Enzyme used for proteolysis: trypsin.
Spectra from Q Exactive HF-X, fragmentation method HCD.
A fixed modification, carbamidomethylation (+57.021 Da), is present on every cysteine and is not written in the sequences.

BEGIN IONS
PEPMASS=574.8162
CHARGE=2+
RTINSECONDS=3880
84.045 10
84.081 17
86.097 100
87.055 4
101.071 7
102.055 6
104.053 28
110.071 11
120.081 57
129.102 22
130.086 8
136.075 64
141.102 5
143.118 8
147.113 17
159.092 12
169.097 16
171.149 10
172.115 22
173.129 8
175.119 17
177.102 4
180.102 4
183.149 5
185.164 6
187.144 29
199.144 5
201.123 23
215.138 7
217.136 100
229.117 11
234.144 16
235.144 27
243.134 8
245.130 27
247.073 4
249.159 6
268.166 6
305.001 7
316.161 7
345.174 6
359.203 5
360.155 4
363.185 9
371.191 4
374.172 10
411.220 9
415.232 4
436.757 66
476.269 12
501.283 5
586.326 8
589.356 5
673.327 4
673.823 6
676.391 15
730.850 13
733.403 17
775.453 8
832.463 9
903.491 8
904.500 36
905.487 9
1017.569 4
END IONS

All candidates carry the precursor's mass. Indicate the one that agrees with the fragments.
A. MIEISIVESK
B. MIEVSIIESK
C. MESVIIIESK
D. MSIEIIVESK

Result: B, MIEVSIIESK. Count the b and y ions that match: 8 for A, 11 for B, 6 for C and 4 for D.

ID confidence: almost certain
Peak annotations: {"84.045": "imm. E-H2O", "84.081": "imm. K-NH3", "86.097": "imm. L/I", "102.055": "imm. E", "104.053": "imm. M", "129.102": "y1-H2O", "130.086": "y1-NH3", "147.113": "y1", "217.136": "a2", "234.144": "y2", "245.130": "b2", "345.174": "y3-H2O", "363.185": "y3", "374.172": "b3", "476.269": "y4", "589.356": "y5", "676.391": "y6", "775.453": "y7", "904.500": "y8", "1017.569": "y9"}